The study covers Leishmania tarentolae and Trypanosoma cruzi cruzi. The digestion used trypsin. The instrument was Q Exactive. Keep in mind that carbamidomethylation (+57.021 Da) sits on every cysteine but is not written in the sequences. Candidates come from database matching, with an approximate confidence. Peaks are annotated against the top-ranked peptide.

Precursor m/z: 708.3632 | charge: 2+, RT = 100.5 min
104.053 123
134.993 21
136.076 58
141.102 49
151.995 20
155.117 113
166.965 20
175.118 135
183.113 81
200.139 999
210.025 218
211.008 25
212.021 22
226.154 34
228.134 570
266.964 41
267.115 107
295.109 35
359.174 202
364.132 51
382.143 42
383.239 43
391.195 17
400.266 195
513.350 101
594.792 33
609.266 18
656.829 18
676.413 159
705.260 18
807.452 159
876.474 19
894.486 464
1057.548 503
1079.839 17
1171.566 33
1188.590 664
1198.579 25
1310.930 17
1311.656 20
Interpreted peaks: 175.118 -> y1 +R | 400.266 -> y3 +PK | 513.350 -> y4 +L | 676.413 -> y5 +Y | 807.452 -> y6 +M | 894.486 -> y7 +S | 1057.548 -> y8 +Y | 1188.590 -> y9 +M | 594.792 -> y9^2+ | 228.134 -> b2 +NI | 359.174 -> b3 +M | 609.266 -> b5 +YS | 383.239 -> y3-NH3 | 876.474 -> y7-H2O | 1171.566 -> y9-NH3 | 200.139 -> a2 | 226.154 -> int PK | 267.115 -> int MY-CO | 295.109 -> int MY | 364.132 -> int MYS-H2O | 382.143 -> int MYS | 104.053 -> imm. M | 136.076 -> imm. Y
Suggested sequence: NIMYSMYLPKR (confidence 99%)
Modified residues: none
Monoisotopic mass: 1414.7101 Da
Bond coverage: 8 of 10
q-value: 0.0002
Observed mass: 1414.712 Da
Stretches of unproven order: N1-I2, P9-K10